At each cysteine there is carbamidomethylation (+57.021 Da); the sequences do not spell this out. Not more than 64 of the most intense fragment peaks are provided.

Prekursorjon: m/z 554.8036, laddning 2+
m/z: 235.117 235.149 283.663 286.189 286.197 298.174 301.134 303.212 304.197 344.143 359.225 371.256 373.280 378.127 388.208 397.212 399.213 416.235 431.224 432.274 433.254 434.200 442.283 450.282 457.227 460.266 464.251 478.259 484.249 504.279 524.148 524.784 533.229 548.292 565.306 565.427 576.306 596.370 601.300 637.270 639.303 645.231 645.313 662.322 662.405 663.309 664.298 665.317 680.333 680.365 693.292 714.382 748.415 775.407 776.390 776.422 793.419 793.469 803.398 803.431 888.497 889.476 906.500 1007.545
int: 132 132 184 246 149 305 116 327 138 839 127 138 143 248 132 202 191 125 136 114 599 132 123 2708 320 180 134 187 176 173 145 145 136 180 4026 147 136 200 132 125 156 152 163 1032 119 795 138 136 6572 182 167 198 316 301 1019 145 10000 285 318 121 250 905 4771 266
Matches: {"TTILDDFKR": "high, 99%"}
Mods: none
Monoisotopic mass: 1107.5924 Da
Error: +0.2 ppm
Explained intensity: 84%
Cleavages seen: 7 of 8
Protein match: Protein AMBP (AMBP, A0A673WTP5)
Measured neutral mass: 1107.593 Da
Residues the ladder does not order: K8-R9
Identified fragments: y2-NH3 286.189, b3-H2O 298.174, y2 303.212, int(LDD) 344.143, int(DDF) 378.127, y6-H2O 2+ 388.208, y6 2+ 397.212, y3-NH3 433.254, y3 450.282, int(ILDD) 457.227, y8 2+ 504.279, y4 565.306, y5-H2O 662.322, y5-NH3 663.309, y5 680.333, y6-H2O 775.407, y6-NH3 776.390, y6 793.419, y7-H2O 888.497, y7-NH3 889.476, y7 906.500, y8 1007.545

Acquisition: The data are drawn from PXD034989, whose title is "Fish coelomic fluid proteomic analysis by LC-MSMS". Protease used: trypsin. Measurements were performed with timsTOF Pro as the instrument.